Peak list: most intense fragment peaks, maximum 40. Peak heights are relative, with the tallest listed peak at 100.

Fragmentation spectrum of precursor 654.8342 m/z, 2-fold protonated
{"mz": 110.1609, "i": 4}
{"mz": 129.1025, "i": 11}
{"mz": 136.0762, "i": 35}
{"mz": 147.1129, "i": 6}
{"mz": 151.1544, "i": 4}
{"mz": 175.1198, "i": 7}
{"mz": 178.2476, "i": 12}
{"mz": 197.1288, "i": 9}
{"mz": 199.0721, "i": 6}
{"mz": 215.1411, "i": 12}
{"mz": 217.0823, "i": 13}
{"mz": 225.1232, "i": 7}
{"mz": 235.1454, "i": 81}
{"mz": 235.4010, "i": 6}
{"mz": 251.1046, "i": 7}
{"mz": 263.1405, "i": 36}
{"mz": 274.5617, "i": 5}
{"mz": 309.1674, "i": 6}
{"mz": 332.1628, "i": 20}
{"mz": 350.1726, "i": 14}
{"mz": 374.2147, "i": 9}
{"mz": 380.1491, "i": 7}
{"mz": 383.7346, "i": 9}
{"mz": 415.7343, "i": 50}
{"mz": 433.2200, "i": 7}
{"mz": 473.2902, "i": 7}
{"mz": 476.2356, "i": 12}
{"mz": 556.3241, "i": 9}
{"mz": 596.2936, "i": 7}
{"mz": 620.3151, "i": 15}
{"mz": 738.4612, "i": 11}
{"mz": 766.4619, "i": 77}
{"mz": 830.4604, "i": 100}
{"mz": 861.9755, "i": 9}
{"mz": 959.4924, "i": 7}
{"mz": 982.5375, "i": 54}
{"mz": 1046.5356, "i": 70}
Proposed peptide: VYSEPLM(+15.99)VQAR, confident, 99%
Formula: C57H93N15O18S
Calculated mass: 1307.6544 Da
Error: -0.4 ppm
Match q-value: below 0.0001
Organism: Caenorhabditis elegans
Assigned peaks: 175.1198 = y1, 374.2147 = y3, 473.2902 = y4, 620.3151 = y5, 830.4604 = y7, 415.7343 = y7++, 1046.5356 = y9, 263.1405 = b2, 350.1726 = b3, 556.3241 = y5-CH4SO, 766.4619 = y7-CH4SO, 383.7346 = y7-CH4SO++, 982.5375 = y9-CH4SO, 596.2936 = y10-H2O++, 332.1628 = b3-H2O, 235.1454 = a2, 199.0721 = int SE-H2O, 217.0823 = int SE, 251.1046 = int YS, 380.1491 = int YSE, 136.0762 = imm. Y

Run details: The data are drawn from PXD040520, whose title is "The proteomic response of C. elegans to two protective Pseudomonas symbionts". Sample: Caenorhabditis elegans. Sample details: material: whole body; genotype: wild type; treatment: Pseudomonas lurida MYb11; time: 12 h post L4 (young adult); medium: peptone-free medium plates. The protein sample was treated with trypsin for digestion. The instrument was Orbitrap Fusion Lumos, and the fragmentation method was HCD.